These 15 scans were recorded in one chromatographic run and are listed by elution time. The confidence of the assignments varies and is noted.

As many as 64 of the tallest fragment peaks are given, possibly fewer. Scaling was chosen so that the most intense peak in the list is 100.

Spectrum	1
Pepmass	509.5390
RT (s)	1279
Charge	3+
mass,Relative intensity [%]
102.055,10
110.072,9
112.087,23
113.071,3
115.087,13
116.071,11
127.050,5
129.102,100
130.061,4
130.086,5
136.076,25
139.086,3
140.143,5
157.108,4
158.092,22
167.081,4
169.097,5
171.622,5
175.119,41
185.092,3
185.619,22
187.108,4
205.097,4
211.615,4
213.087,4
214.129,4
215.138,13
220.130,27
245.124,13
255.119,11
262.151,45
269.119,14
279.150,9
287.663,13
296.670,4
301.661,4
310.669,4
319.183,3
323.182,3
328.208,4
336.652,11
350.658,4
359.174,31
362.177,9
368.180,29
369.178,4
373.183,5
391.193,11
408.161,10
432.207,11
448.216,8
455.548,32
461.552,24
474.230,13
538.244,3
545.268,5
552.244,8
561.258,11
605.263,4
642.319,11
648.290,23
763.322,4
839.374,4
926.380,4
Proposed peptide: RGRS[Phospho]YDSSM[Oxidation]ESR (0.98)
PTMs: phosphorylation on S4 and oxidation on M9
Backbone bonds with an ion: 7 of 11
Protein's organism: Homo sapiens
Ion assignments: 175.119 = y1, 262.151 = y2, 391.193 = y3, 214.129 = b2, 185.619 = b3^2, 269.119 = b4^2, 408.161 = b6^2, 157.108 = y1-H2O, 158.092 = y1-NH3, 245.124 = y2-NH3, 373.183 = y3-H2O, 474.230 = y4-CH4SO, 561.258 = y5-CH4SO, 648.290 = y6-CH4SO, 763.322 = y7-CH4SO, 926.380 = y8-CH4SO, 220.130 = b4-H3PO4^2, 301.661 = b5-H3PO4^2, 359.174 = b6-H3PO4^2, 102.055 = immonium E, 112.087 = immonium R-NH3, 136.076 = immonium Y

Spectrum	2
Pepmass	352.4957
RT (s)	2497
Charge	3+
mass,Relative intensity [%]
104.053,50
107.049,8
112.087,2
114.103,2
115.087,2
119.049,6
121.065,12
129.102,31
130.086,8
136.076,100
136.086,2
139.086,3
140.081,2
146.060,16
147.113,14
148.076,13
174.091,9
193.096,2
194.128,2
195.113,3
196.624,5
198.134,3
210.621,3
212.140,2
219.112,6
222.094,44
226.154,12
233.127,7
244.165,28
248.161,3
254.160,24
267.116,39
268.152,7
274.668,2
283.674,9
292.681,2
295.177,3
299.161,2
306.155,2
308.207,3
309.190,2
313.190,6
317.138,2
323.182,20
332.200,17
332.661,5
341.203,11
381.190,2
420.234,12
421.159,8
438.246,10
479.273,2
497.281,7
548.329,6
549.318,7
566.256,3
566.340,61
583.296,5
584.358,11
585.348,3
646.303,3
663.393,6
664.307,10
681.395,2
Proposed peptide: MYPPRS[Phospho]PK (0.90)
PTMs: phosphorylation on S6
Backbone bonds with an ion: 4 of 7
Protein's organism: Homo sapiens
Ion assignments: 147.113 = y1, 244.165 = y2, 332.661 = y5^2, 381.190 = y6^2, 129.102 = y1-H2O, 130.086 = y1-NH3, 226.154 = y2-H2O, 313.190 = y3-H3PO4, 566.340 = y5-H3PO4, 646.303 = y5-H2O, 283.674 = y5-H3PO4^2, 663.393 = y6-H3PO4, 332.200 = y6-H3PO4^2, 267.116 = a2, 195.113 = int PP, 254.160 = int PR, 421.159 = int PRS[Phospho], 104.053 = immonium M, 112.087 = immonium R-NH3, 136.076 = immonium Y

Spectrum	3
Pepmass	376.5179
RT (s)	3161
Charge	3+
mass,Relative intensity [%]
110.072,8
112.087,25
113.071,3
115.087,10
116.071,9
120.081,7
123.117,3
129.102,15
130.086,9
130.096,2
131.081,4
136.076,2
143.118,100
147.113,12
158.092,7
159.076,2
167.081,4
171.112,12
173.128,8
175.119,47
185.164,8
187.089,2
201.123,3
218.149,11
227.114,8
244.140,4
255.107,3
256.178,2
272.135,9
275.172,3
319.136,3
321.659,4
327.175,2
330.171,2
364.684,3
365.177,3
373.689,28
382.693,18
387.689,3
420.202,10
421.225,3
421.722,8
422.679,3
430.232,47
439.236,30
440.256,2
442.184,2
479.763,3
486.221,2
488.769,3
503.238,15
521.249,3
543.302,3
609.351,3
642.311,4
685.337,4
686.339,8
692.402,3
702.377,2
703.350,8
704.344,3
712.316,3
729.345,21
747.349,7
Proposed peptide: AVIS[Phospho]RTMNR (0.60); else AVISRT[Phospho]MNR (0.40)
Protein's organism: Homo sapiens
Ion assignments (best match): 175.119 = y1, 420.202 = y3, 521.249 = y4, 422.679 = y6^2, 171.112 = b2, 158.092 = y1-NH3, 272.135 = y2-NH3, 503.238 = y4-H2O, 330.171 = y5-H2O^2, 373.689 = y6-H3PO4^2, 430.232 = y7-H3PO4^2, 479.763 = y8-H3PO4^2, 143.118 = a2, 112.087 = immonium R-NH3

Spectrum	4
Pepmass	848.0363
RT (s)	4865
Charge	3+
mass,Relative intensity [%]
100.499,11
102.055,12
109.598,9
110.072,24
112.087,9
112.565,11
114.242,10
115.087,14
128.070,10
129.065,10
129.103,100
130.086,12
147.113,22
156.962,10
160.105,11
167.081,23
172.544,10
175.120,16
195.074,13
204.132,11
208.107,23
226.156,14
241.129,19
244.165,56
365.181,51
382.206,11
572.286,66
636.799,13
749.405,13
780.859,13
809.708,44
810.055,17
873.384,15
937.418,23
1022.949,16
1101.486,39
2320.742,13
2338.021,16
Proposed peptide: TRWLNSGRGDEASEEGQNGSS[Phospho]PK (0.70); else TRWLNSGRGDEASEEGQNGS[Phospho]SPK (0.20)
Protein's organism: Homo sapiens
Ion assignments (best match): 147.113 = y1, 244.165 = y2, 572.286 = b10^2, 636.799 = b11^2, 873.384 = b16^2, 937.418 = b17^2, 1022.949 = b19^2, 129.103 = y1-H2O, 130.086 = y1-NH3, 1101.486 = y11-H3PO4, 241.129 = b2-NH3, 102.055 = immonium E, 112.087 = immonium R-NH3

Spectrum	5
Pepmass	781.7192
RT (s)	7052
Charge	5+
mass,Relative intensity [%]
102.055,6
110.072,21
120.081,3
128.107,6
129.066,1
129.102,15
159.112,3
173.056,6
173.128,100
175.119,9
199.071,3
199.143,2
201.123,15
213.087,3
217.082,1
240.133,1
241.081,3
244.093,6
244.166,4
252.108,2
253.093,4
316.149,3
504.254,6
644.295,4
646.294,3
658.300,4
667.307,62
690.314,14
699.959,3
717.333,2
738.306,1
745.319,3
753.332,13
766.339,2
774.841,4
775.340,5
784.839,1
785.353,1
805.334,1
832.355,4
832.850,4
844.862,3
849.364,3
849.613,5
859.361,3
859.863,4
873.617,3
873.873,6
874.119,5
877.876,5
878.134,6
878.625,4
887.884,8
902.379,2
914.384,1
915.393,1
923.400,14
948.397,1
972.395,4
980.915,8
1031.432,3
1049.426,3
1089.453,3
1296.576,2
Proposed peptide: SLDGAEFS[Phospho]RPAS[Phospho]VSENHDAGPDGDKRDEDGESGGQR (0.30); else SLDGAEFS[Phospho]RPASVS[Phospho]ENHDAGPDGDKRDEDGESGGQR (0.30); else SLDGAEFSRPAS[Phospho]VS[Phospho]ENHDAGPDGDKRDEDGESGGQR (0.25)
Protein's organism: Homo sapiens
Ion assignments (best match): 175.119 = y1, 504.254 = y5, 690.314 = y7, 805.334 = y8, 1049.426 = y10, 667.307 = y12^2, 753.332 = y14^2, 859.361 = y16^2, 887.884 = y17^2, 923.400 = y18^2, 980.915 = y19^2, 699.959 = y20^3, 201.123 = b2, 316.149 = b3, 658.300 = y12-H2O^2, 914.384 = y18-H2O^2, 972.395 = y19-NH3^2, 173.128 = a2, 129.066 = int GA, 173.056 = int DG, 199.071 = int SE-H2O, 213.087 = int PD, 217.082 = int SE, 244.093 = int EN, 252.108 = int NH, 253.093 = int HD, 102.055 = immonium E, 110.072 = immonium H, 120.081 = immonium F, 859.863 = y16^2 isotope

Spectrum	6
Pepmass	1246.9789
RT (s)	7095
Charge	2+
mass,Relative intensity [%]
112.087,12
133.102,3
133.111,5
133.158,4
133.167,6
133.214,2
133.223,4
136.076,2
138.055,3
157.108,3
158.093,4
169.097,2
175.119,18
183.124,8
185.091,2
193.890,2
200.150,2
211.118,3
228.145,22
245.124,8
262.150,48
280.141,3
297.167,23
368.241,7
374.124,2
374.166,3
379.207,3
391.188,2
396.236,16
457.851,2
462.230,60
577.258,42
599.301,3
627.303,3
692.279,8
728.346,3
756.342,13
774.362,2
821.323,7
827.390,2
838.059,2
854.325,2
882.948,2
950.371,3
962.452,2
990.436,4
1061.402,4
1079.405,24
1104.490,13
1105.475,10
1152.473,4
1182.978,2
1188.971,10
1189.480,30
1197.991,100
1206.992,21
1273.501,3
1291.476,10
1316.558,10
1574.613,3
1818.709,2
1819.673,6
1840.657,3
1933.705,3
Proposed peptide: RAS[Phospho]VC[Carbamidomethyl]AEAYNPDEEEDDAESR (0.99)
PTMs: phosphorylation on S3 and carbamidomethylation on C5
Backbone bonds with an ion: 12 of 20
Protein's organism: Homo sapiens
Ion assignments: 175.119 = y1, 262.150 = y2, 391.188 = y3, 462.230 = y4, 577.258 = y5, 692.279 = y6, 821.323 = y7, 950.371 = y8, 1079.405 = y9, 1291.476 = y11, 228.145 = b2, 854.325 = b7, 157.108 = y1-H2O, 158.093 = y1-NH3, 245.124 = y2-NH3, 374.166 = y3-NH3, 1061.402 = y9-H2O, 1273.501 = y11-H2O, 211.118 = b2-NH3, 297.167 = b3-H3PO4, 396.236 = b4-H3PO4, 627.303 = b6-H3PO4, 756.342 = b7-H3PO4, 827.390 = b8-H3PO4, 990.436 = b9-H3PO4, 1104.490 = b10-H3PO4, 1316.558 = b12-H3PO4, 1818.709 = b16-H3PO4, 200.150 = a2, 1197.991 = precursor-H3PO4^2, 112.087 = immonium R-NH3, 136.076 = immonium Y

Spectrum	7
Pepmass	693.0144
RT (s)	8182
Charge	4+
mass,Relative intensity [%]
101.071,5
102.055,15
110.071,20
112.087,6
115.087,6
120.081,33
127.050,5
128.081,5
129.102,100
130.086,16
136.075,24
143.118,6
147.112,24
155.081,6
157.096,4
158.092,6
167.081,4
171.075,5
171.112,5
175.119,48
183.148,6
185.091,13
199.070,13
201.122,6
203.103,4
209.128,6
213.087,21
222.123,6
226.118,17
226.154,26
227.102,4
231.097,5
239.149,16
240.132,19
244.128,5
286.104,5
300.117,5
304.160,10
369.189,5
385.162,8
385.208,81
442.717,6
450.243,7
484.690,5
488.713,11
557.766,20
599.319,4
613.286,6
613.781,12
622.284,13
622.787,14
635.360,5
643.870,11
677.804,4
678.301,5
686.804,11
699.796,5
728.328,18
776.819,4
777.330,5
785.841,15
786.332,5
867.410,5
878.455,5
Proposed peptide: QKFNDS[Phospho]EGDDT[Phospho]EETEDYRQFR (0.90)
PTMs: phosphorylation on S6 and phosphorylation on T11
Backbone bonds with an ion: 8 of 20
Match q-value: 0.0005
Protein's organism: Homo sapiens
Ion assignments: 175.119 = y1, 450.243 = y3, 385.208 = y5^2, 442.717 = y6^2, 557.766 = y8^2, 622.284 = y9^2, 686.804 = y10^2, 777.330 = y11^2, 158.092 = y1-NH3, 867.410 = y6-NH3, 613.286 = y9-H2O^2, 613.781 = y9-NH3^2, 677.804 = y10-H2O^2, 678.301 = y10-NH3^2, 728.328 = y11-H3PO4^2, 785.841 = y12-H3PO4^2, 239.149 = b2-H2O, 240.132 = b2-NH3, 120.081 = b2-H2O^2, 101.071 = a1, 203.103 = int ET-CO, 213.087 = int ET-H2O, 231.097 = int ET, 102.055 = immonium E, 112.087 = immonium R-NH3, 136.075 = immonium Y, 622.787 = y9^2 isotope

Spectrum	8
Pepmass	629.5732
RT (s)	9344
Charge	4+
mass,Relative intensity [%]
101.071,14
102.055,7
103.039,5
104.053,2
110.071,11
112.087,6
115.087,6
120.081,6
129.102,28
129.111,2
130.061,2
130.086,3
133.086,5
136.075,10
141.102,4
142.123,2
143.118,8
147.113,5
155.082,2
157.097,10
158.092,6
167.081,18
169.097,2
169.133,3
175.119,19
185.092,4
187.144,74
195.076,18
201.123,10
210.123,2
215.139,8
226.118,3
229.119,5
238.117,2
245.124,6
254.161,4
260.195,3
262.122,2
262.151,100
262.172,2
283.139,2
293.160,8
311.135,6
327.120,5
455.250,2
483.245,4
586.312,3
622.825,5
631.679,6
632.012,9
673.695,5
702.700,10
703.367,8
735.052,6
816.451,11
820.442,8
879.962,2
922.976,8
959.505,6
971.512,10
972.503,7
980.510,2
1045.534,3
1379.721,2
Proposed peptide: TLPSGS[Phospho]PRPGQLERPTSLALDSR (0.60); else TLPS[Phospho]GSPRPGQLERPTSLALDSR (0.25)
Protein's organism: Homo sapiens
Ion assignments (best match): 175.119 = y1, 262.151 = y2, 959.505 = y9, 622.825 = y11^2, 820.442 = y15^2, 631.679 = y17^3, 215.139 = b2, 158.092 = y1-NH3, 245.124 = y2-NH3, 187.144 = a2, 155.082 = int PG, 157.097 = int PS-CO, 167.081 = int PS-H2O, 185.092 = int PS, 201.123 = int SL, 229.119 = int LD, 254.161 = int PR, 283.139 = int PGQ, 101.071 = immonium Q, 102.055 = immonium E, 112.087 = immonium R-NH3, 632.012 = y17^3 isotope

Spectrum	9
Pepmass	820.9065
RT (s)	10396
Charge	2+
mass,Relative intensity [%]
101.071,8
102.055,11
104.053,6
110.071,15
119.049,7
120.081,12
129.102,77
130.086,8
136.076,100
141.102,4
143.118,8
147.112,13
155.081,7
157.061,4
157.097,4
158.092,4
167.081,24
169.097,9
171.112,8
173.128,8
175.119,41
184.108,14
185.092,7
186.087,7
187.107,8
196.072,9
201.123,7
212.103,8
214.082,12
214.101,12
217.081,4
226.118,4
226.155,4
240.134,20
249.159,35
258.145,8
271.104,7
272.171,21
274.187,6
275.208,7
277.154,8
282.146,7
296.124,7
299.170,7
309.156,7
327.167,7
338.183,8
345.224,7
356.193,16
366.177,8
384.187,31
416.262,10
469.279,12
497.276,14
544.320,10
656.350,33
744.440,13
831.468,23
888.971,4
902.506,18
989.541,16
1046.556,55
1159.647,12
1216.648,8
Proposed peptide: LGSS[Phospho]GLGSASSIQAAVR (0.85); else LGS[Phospho]SGLGSASSIQAAVR (0.15)
PTMs: phosphorylation on S4
Backbone bonds with an ion: 13 of 16
Protein's organism: Homo sapiens
Ion assignments (best match): 175.119 = y1, 274.187 = y2, 345.224 = y3, 416.262 = y4, 544.320 = y5, 744.440 = y7, 831.468 = y8, 902.506 = y9, 989.541 = y10, 1046.556 = y11, 1159.647 = y12, 171.112 = b2, 258.145 = b3, 158.092 = y1-NH3, 240.134 = b3-H2O, 327.167 = b4-H3PO4, 384.187 = b5-H3PO4, 497.276 = b6-H3PO4, 143.118 = a2, 101.071 = immonium Q

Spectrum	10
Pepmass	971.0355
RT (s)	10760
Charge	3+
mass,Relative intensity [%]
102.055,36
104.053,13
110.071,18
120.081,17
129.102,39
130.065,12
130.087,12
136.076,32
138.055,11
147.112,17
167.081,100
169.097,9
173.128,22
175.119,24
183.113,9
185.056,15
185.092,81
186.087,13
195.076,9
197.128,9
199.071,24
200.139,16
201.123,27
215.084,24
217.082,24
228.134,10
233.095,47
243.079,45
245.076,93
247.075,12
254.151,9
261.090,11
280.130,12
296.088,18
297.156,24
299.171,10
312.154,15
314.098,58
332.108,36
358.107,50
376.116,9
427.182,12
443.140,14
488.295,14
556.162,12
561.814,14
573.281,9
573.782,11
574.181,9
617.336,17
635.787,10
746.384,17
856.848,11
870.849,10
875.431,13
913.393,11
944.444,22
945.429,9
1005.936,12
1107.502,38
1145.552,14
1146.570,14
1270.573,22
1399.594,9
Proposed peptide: EMDESLANLS[Phospho]EDEYYS[Phospho]EEERNAK (0.60); else EMDES[Phospho]LANLSEDEYYS[Phospho]EEERNAK (0.35)
Protein's organism: Homo sapiens
Ion assignments (best match): 147.112 = y1, 488.295 = y4, 617.336 = y5, 746.384 = y6, 875.431 = y7, 261.090 = b2, 376.116 = b3, 129.102 = y1-H2O, 130.087 = y1-NH3, 200.139 = y2-H2O, 201.123 = y2-NH3, 944.444 = y8-H3PO4, 1107.502 = y9-H3PO4, 1270.573 = y10-H3PO4, 635.787 = y10-H3PO4^2, 1399.594 = y11-H3PO4, 243.079 = b2-H2O, 358.107 = b3-H2O, 574.181 = b5-H2O, 102.055 = a1, 233.095 = a2, 299.171 = int LAN, 314.098 = int DES-H2O, 332.108 = int DES, 104.053 = immonium M, 136.076 = immonium Y

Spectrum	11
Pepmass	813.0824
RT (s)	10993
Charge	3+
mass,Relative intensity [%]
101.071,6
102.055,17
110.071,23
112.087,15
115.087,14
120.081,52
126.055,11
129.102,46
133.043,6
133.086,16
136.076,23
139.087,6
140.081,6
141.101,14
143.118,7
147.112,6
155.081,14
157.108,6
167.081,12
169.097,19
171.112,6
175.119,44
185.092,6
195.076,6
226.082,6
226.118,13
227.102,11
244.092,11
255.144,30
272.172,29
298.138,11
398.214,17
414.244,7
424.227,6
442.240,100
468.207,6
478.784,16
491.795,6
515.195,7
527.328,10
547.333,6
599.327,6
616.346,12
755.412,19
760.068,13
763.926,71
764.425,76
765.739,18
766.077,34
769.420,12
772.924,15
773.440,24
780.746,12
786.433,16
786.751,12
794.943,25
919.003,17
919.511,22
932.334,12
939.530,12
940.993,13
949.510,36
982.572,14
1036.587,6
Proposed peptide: RTTT[Phospho]PPDSGVLFEGLGISTRPR (0.80); else RT[Phospho]TTPPDSGVLFEGLGISTRPR (0.05)
Protein's organism: Homo sapiens
Ion assignments (best match): 175.119 = y1, 272.172 = y2, 616.346 = y5, 478.784 = y9^2, 794.943 = y15^2, 949.510 = y18^2, 157.108 = y1-H2O, 255.144 = y2-NH3, 599.327 = y5-NH3, 939.530 = y9-NH3, 786.433 = y15-NH3^2, 940.993 = y18-NH3^2, 442.240 = b4-H3PO4, 102.055 = immonium E, 112.087 = immonium R-NH3, 120.081 = immonium F

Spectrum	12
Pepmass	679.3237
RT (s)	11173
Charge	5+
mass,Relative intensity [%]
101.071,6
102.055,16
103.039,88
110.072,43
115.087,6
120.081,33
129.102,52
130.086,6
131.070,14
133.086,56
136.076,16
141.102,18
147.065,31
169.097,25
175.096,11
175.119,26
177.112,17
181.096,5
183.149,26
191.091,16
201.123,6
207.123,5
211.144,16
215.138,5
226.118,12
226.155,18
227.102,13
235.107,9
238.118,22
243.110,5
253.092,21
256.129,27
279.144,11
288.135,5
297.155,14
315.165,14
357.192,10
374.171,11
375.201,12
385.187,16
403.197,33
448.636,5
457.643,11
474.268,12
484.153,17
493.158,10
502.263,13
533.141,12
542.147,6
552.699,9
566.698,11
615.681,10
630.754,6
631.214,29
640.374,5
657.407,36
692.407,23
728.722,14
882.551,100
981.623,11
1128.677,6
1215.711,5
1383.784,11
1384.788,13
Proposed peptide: HDS[Phospho]SGS[Phospho]GHSAFEPLVANGVPASFVPKPGSLKR (0.20); else HDS[Phospho]S[Phospho]GSGHSAFEPLVANGVPASFVPKPGSLKR (0.20); else HDSS[Phospho]GS[Phospho]GHSAFEPLVANGVPASFVPKPGSLKR (0.15); else HDS[Phospho]SGSGHS[Phospho]AFEPLVANGVPASFVPKPGSLKR (0.15)
Ion assignments (best match): 175.119 = y1, 657.407 = y6, 882.551 = y8, 981.623 = y9, 1128.677 = y10, 1215.711 = y11, 1383.784 = y13, 692.407 = y13^2, 253.092 = b2, 542.147 = b10^2, 615.681 = b11^2, 728.722 = b13^2, 640.374 = y6-NH3, 457.643 = b9-H3PO4^2, 493.158 = b10-H3PO4^2, 533.141 = b10-H2O^2, 566.698 = b11-H3PO4^2, 631.214 = b12-H3PO4^2, 238.118 = int PAS-H2O, 243.110 = int ANG, 256.129 = int PAS, 374.171 = int FEP, 403.197 = int PASF, 502.263 = int PASFV, 102.055 = immonium E, 110.072 = immonium H, 120.081 = immonium F, 1384.788 = y13 isotope

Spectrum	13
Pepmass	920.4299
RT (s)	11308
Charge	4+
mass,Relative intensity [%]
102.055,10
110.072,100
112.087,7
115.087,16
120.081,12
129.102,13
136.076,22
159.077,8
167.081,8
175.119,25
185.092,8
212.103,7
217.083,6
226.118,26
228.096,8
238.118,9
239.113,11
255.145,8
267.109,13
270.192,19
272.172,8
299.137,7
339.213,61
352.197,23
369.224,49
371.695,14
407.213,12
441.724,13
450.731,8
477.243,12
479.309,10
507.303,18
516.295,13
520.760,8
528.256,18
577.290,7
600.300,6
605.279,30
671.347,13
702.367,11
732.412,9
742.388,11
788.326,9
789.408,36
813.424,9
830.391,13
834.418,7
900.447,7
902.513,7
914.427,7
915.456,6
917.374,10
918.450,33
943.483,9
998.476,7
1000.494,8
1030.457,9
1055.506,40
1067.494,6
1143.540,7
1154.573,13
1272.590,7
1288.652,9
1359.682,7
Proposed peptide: RSTAPSAAAS[Phospho]ASASAAASSPAGGGAEALELLEHC[Carbamidomethyl]GVC[Carbamidomethyl]R (0.55); else RSTAPSAAASAS[Phospho]ASAAASSPAGGGAEALELLEHC[Carbamidomethyl]GVC[Carbamidomethyl]R (0.25)
Ion assignments (best match): 175.119 = y1, 788.326 = y6, 917.374 = y7, 1030.457 = y8, 1143.540 = y9, 1272.590 = y10, 914.427 = y17^2, 998.476 = y19^2, 600.300 = b6, 671.347 = b7, 742.388 = b8, 371.695 = b8^2, 813.424 = b9, 407.213 = b9^2, 441.724 = b10-H3PO4^2, 477.243 = b11-H3PO4^2, 520.760 = b12-H3PO4^2, 226.118 = int PAG, 102.055 = immonium E, 110.072 = immonium H, 112.087 = immonium R-NH3
Likely co-fragmented peptide: RLS[Phospho]PAPQLGPSSDAHTSYYSESLVHESWFPPR (4+, m/z 920.43): 270.192 = b2, 272.172 = y2, 369.224 = y3, 516.295 = y4, 605.279 = b5, 789.408 = y6, 830.391 = b7, 918.450 = y7, 1000.494 = b9, 1055.506 = y8, 1154.573 = y9

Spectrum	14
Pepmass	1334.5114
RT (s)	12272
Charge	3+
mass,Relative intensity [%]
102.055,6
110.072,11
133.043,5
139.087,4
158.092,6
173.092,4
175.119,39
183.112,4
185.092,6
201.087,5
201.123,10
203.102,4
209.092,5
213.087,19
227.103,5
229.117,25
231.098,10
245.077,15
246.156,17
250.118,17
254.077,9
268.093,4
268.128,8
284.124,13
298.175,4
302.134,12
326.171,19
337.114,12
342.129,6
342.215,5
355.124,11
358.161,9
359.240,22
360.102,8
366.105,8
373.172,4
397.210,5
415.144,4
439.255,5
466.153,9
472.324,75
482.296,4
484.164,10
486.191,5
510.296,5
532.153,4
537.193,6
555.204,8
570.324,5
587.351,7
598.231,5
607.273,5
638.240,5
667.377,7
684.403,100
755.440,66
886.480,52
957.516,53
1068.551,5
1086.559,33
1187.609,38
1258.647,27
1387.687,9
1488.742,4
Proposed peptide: IDEPST[Phospho]PYHSMMGDDEDAC[Carbamidomethyl]S[Phospho]DTEATEAMAPDILAR (0.25); else IDEPS[Phospho]TPYHSMMGDDEDAC[Carbamidomethyl]S[Phospho]DTEATEAMAPDILAR (0.15); else IDEPST[Phospho]PYHS[Phospho]MMGDDEDAC[Carbamidomethyl]SDTEATEAMAPDILAR (0.15); else IDEPS[Phospho]T[Phospho]PYHSMMGDDEDAC[Carbamidomethyl]SDTEATEAMAPDILAR (0.10)
Ion assignments (best match): 175.119 = y1, 246.156 = y2, 359.240 = y3, 472.324 = y4, 587.351 = y5, 684.403 = y6, 755.440 = y7, 886.480 = y8, 957.516 = y9, 1086.559 = y10, 1187.609 = y11, 1258.647 = y12, 1387.687 = y13, 1488.742 = y14, 229.117 = b2, 358.161 = b3, 158.092 = y1-NH3, 342.215 = y3-NH3, 570.324 = y5-NH3, 667.377 = y6-NH3, 1068.551 = y10-H2O, 201.123 = a2, 173.092 = int AT, 185.092 = int PS, 201.087 = int EA, 203.102 = int TE-CO, 209.092 = int EP-H2O, 213.087 = int PD, 227.103 = int EP, 231.098 = int TE, 245.077 = int DE, 284.124 = int APD, 302.134 = int TEA, 326.171 = int PDI, 342.129 = int DEP, 360.102 = int DDE, 366.105 = int PST[Phospho], 373.172 = int ATEA, 397.210 = int APDI, 439.255 = int PDIL, 510.296 = int PDILA, 102.055 = immonium E, 110.072 = immonium H, 133.043 = immonium C(cam)

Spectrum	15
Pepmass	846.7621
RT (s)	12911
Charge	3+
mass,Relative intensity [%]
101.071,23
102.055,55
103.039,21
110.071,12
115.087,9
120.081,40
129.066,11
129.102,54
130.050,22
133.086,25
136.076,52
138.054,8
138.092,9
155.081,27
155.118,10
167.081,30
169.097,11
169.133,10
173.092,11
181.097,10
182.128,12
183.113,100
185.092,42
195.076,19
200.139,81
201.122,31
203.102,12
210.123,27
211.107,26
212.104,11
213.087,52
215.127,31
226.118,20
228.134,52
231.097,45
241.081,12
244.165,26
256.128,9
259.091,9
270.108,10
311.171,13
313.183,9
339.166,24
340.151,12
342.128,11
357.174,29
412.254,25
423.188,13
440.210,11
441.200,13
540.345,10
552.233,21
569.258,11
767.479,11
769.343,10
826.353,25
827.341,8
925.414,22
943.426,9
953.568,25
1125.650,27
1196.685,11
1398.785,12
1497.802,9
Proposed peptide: QVETEEAGVVTTATASVNLKVS[Phospho]PK (0.99)
PTMs: phosphorylation on S22
Backbone bonds with an ion: 4 of 23
Protein's organism: Homo sapiens
Ion assignments: 244.165 = y2, 228.134 = b2, 357.174 = b3, 943.426 = b9, 129.102 = y1-H2O, 313.183 = y3-H3PO4, 412.254 = y4-H3PO4, 540.345 = y5-H3PO4, 767.479 = y7-H3PO4, 953.568 = y9-H3PO4, 1125.650 = y11-H3PO4, 1196.685 = y12-H3PO4, 1398.785 = y14-H3PO4, 210.123 = b2-H2O, 211.107 = b2-NH3, 339.166 = b3-H2O, 340.151 = b3-NH3, 440.210 = b4-H2O, 441.200 = b4-NH3, 569.258 = b5-H2O, 769.343 = b7-H2O, 826.353 = b8-H2O, 827.341 = b8-NH3, 925.414 = b9-H2O, 101.071 = a1, 200.139 = a2, 102.055 = immonium E

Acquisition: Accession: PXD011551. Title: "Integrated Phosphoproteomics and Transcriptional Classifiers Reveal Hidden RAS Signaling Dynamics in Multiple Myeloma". Derived from Homo sapiens. Conditions of this sample: health: multiple myeloma; strain: MM.1S; extract: phosphopeptide enrichment (Fe3+-IMAC). The digest was prepared with trypsin. Acquisition: HCD on Q Exactive Plus.